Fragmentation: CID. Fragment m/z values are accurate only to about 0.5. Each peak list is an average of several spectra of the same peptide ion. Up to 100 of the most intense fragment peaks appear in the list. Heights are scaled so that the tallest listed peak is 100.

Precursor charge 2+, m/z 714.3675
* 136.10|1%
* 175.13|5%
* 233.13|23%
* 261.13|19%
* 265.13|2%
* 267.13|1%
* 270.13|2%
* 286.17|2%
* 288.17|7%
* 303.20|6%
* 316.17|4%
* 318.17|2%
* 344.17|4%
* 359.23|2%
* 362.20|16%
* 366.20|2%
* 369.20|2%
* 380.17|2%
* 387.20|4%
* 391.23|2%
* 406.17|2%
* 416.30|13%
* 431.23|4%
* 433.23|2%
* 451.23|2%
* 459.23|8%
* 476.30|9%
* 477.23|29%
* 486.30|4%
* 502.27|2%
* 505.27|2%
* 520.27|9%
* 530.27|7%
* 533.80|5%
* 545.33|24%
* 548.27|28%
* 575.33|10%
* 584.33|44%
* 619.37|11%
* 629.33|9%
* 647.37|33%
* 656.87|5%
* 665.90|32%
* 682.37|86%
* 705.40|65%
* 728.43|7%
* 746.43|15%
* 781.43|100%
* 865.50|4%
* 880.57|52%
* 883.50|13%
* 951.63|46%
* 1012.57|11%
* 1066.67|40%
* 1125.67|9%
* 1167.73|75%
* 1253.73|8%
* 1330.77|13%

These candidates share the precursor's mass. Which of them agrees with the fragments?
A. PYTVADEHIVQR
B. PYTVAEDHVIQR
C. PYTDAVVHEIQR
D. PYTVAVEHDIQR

C = PYTDAVVHEIQR.

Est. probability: 99%
Ion assignments: y_1 = 175.13, y_2 = 303.20, y_3 = 416.30, y_4 = 545.33, y_5 = 682.37, y_6 = 781.43, y_6^2+ = 391.23, y_7 = 880.57, y_8 = 951.63, y_8^2+ = 476.30, y_9 = 1066.67, y_9^2+ = 533.80, y_10 = 1167.73, y_10^2+ = 584.33, y_11 = 1330.77, y_11^2+ = 665.90, b_2 = 261.13, b_3 = 362.20, b_4 = 477.23, b_5 = 548.27, b_6 = 647.37, b_7 = 746.43, b_8 = 883.50, b_9 = 1012.57, b_10 = 1125.67, b_11 = 1253.73, y_2-17 = 286.17, y_10-18^2+ = 575.33, y_11-18^2+ = 656.87, b_3-18 = 344.17, b_4-18 = 459.23, b_5-18 = 530.27, b_6-18 = 629.33, b_7-18 = 728.43, b_8-18 = 865.50, a_2 = 233.13, a_5 = 520.27, a_6 = 619.37, prec-18^2+ = 705.40, immonium Y = 136.10